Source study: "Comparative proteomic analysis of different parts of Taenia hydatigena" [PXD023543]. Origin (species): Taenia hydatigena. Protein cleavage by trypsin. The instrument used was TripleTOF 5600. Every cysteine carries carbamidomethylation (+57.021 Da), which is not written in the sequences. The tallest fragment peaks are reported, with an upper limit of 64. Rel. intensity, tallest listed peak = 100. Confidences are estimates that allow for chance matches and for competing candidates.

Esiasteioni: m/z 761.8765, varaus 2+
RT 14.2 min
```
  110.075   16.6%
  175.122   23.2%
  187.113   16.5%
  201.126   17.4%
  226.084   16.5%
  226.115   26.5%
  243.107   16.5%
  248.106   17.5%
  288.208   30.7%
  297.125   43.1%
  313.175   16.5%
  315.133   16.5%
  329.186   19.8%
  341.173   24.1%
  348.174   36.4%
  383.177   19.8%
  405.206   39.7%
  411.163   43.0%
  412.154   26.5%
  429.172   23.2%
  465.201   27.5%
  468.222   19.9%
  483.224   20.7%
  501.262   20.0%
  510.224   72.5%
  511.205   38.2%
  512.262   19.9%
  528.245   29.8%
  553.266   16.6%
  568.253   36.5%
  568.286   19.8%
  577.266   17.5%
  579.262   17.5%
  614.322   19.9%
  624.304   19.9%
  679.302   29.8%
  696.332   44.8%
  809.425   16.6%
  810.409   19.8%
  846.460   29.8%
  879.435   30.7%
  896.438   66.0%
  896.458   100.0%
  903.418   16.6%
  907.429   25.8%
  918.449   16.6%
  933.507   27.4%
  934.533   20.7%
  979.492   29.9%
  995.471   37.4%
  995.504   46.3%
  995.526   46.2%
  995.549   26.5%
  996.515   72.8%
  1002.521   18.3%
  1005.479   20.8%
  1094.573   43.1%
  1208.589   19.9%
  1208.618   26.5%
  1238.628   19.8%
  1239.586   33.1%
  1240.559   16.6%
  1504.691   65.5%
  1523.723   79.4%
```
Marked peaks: 405.206 [y4], 696.332 [y6 +QY], 809.425 [y7 +L], 896.438 [y8 +S], 995.526 [y9 +V], 1094.573 [y10 +V], 1208.618 [y11 +N], 315.133 [b3 +EGQ], 429.172 [b4 +N], 528.245 [b5 +V], 679.302 [y6-NH3], 879.435 [y8-NH3], 297.125 [b3-H2O], 411.163 [b4-H2O], 412.154 [b4-NH3], 510.224 [b5-H2O], 511.205 [b5-NH3], 810.409 [b8-NH3]
Likeliest peptide: EGQNVVSLQYGSNK (confidence 0.99)
Modifications: none; Chemical formula: C64H103N19O24; Theoretical neutral mass: 1521.7423 Da; Precursor error: -2.6 ppm; Matched intensity: 34%; Cleavages seen: 7 of 13